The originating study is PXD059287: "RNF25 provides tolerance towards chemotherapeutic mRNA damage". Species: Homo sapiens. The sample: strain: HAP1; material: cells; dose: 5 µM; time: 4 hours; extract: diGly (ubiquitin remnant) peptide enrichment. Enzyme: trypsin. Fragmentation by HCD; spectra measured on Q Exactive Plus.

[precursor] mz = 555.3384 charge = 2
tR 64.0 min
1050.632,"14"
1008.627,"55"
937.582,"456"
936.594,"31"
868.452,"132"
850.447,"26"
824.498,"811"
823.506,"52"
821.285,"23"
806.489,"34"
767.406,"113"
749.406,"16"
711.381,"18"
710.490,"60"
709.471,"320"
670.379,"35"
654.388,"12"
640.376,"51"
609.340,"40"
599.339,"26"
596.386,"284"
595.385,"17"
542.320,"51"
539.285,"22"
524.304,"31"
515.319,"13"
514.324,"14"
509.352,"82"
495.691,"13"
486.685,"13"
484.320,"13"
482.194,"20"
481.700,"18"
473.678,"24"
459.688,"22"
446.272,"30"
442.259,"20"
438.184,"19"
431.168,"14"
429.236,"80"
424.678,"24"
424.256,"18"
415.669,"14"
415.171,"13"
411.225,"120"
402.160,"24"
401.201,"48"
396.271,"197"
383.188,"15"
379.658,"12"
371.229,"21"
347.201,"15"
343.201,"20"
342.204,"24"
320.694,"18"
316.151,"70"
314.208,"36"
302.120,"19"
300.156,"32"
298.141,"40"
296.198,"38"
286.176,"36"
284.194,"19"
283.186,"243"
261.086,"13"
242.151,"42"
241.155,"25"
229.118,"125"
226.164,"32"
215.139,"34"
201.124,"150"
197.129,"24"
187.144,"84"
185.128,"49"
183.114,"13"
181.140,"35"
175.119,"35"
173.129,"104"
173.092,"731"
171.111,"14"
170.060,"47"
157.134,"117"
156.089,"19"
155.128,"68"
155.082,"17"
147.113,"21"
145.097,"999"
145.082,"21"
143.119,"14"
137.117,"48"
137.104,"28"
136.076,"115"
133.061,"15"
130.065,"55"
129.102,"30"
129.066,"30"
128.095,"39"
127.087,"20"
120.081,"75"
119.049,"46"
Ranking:
* TAIDLSLLGAK[Label:13C(6)15N(2)] (high)
Modifications: a heavy SILAC label on K11
Molecular formula: C43[13C]6H88N10[15N]2O16
Precursor error: +3.5 ppm
Bond coverage: 10 of 10
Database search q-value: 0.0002
Labelled peaks: y1 = 155.128, y2 = 226.164, y3 = 283.186, y4 = 396.271, y5 = 509.352, y6 = 596.386, y7 = 709.471, y8 = 824.498, y9 = 937.582, y10 = 1008.627, b2 = 173.092, b3 = 286.176, b4 = 401.201, y1-H2O = 137.117, y8-H2O = 806.489, b2-H2O = 155.082, a2 = 145.097, internal-GA = 129.066, internal-LG-CO = 143.119, internal-AI-CO = 157.134, internal-LG = 171.111, internal-LS-CO = 173.129, internal-LS-H2O = 183.114, internal-AI = 185.128, internal-LS = 201.124, internal-ID = 229.118, internal-LGA = 242.151, internal-LSL-H2O = 296.198, internal-DLS-H2O = 298.141, internal-AID = 300.156, internal-LSL = 314.208, internal-DLS = 316.151, internal-IDL = 342.204, internal-SLLG = 371.229, internal-IDLS = 429.236